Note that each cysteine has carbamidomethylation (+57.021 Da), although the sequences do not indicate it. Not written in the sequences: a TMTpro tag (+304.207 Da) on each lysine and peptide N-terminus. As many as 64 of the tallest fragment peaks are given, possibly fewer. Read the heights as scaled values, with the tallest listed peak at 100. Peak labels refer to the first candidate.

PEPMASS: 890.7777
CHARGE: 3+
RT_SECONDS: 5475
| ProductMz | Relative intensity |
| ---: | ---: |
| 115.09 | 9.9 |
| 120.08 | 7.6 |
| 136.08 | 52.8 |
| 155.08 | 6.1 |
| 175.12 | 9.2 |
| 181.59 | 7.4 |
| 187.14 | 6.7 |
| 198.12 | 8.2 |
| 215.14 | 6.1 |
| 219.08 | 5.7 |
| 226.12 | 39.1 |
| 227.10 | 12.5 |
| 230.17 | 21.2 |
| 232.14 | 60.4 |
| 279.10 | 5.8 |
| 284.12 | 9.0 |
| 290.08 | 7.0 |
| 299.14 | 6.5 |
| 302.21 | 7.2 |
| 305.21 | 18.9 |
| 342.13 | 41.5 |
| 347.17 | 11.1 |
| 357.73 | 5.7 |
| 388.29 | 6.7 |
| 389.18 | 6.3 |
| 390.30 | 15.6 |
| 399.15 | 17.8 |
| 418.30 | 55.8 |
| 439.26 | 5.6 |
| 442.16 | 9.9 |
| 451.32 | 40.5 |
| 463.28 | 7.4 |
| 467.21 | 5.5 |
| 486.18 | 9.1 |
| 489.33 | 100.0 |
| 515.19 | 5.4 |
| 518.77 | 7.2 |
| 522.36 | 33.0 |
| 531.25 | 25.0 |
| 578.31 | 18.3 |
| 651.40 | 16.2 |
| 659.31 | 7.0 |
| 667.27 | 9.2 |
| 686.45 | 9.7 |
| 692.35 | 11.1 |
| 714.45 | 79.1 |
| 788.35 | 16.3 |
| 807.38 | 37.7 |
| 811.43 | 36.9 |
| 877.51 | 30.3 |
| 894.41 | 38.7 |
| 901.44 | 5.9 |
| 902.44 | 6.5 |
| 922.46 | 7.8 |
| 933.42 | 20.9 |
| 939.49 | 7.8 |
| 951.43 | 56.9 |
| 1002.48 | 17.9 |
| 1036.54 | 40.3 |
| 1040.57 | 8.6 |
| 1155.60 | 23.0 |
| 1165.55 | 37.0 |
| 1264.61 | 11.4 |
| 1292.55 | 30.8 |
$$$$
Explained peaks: y1+ +K at 451.32 | y2+ +A at 522.36 | y3+ +E at 651.40 | y4+ +C at 811.43 | y5+ +Q at 939.49 | y6+ +P at 1036.54 | y6++ at 518.77 | b1+ +I at 418.30 | b2+ +A at 489.33 | b4+ +PQ at 714.45 | b5+ +Y at 877.51 | b6+ +Y at 1040.57 | b7+ +D at 1155.60 | y5-NH3+ at 922.46 | a1+ at 390.30 | a4+ at 686.45 | internal PQ-CO at 198.12 | internal MS at 219.08 | internal PQ at 226.12 | internal YD at 279.10 | internal CE at 290.08 | internal PQY at 389.18 | internal YYD at 442.16 | internal PQCE at 515.19 | internal PQYYD at 667.27 | immonium F at 120.08 | immonium Y at 136.08 | cleaved tag at 305.21
What it could be:
* IAPQYYDMSNFPQCEAK - 99%
PTMs: only the fixed ones
Monoisotopic mass: 2669.3115 Da
Explained intensity: 53%
Bond coverage: 12 of 16
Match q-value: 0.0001
Protein match: ATP-dependent RNA helicase DHX15 (Dhx15, O35286)
Precursor neutral mass: 2669.311 Da
Stretches of unproven order: P3-Q4, M8-F11

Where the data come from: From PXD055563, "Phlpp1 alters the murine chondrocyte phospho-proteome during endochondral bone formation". Species: Mus musculus. The sample was digested using trypsin. Recorded on Orbitrap Fusion Lumos.